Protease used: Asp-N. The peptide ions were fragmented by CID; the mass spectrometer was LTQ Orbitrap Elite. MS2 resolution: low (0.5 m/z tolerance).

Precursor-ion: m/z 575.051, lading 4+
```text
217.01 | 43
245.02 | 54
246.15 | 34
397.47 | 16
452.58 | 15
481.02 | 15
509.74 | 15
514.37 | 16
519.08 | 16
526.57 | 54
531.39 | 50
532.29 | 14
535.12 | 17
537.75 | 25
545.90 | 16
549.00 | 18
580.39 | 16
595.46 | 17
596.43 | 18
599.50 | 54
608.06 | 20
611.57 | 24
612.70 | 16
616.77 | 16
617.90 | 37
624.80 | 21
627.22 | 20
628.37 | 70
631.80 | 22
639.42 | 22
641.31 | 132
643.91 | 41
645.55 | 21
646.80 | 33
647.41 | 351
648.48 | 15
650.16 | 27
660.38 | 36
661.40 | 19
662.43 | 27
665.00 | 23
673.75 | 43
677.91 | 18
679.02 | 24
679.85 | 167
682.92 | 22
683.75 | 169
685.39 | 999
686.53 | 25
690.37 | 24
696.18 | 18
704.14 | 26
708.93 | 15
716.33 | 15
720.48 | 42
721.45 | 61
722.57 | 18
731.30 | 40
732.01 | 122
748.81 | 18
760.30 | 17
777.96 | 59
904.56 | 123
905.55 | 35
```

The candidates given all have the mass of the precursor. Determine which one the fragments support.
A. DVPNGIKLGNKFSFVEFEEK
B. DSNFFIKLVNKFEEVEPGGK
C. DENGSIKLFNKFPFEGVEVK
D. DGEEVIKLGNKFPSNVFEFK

DENGSIKLFNKFPFEGVEVK (C).

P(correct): 0.99
Peaks accounted for: a2 217.01; b2 245.02; y5 531.39; y5 isotope 532.29; y17-H2O^3 641.31; y11^2 647.41; y6 660.38; y6 isotope 661.40; y18^3 685.39; y8 904.56; y8 isotope 905.55